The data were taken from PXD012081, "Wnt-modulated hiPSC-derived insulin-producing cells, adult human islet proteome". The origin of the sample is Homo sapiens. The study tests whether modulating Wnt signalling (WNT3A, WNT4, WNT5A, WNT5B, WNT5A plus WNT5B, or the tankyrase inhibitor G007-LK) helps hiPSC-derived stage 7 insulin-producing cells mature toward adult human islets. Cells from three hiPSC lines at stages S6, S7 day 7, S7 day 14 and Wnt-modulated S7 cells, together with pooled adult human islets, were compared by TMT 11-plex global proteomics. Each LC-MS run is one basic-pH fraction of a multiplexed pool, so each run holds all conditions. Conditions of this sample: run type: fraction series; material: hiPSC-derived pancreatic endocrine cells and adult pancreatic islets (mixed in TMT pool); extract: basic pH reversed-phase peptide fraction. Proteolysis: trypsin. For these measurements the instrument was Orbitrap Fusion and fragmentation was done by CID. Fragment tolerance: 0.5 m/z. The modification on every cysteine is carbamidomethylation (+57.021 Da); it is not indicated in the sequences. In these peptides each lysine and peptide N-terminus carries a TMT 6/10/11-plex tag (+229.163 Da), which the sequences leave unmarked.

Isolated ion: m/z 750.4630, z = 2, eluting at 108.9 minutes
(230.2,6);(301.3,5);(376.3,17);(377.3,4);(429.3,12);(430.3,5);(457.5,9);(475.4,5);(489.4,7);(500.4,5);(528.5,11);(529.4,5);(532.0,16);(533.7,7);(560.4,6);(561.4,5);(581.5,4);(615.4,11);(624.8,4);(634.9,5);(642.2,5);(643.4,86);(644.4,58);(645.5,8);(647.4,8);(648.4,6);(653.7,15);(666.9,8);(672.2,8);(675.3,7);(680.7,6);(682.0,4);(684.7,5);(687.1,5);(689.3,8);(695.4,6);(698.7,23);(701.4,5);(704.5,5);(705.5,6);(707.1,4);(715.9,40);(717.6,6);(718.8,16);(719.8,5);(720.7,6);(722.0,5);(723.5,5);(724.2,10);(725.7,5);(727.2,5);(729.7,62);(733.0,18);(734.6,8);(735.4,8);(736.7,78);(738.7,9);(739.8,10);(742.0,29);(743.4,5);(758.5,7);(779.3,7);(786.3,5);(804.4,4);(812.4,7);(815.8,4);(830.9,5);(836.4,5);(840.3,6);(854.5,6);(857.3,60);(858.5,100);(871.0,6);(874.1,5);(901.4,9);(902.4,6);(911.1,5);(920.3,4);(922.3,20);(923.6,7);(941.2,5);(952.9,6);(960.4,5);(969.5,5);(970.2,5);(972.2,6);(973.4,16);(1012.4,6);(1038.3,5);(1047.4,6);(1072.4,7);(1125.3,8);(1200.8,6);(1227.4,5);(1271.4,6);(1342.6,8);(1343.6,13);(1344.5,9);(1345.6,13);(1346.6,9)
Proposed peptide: AQVDPLSALK - very strong
Monoisotopic mass: 1498.9125 Da; Cleavages seen: 8 of 9; Organism: Homo sapiens
Peak assignments: [(301.3, "b1"), (376.3, "y1"), (377.3, "y1 isotope"), (429.3, "b2"), (489.4, "y2"), (500.4, "a3"), (528.5, "b3"), (529.4, "b3 isotope"), (560.4, "y3"), (615.4, "a4"), (643.4, "b4"), (647.4, "y4"), (723.5, "b5-NH3"), (857.3, "y6"), (923.6, "b7-NH3")]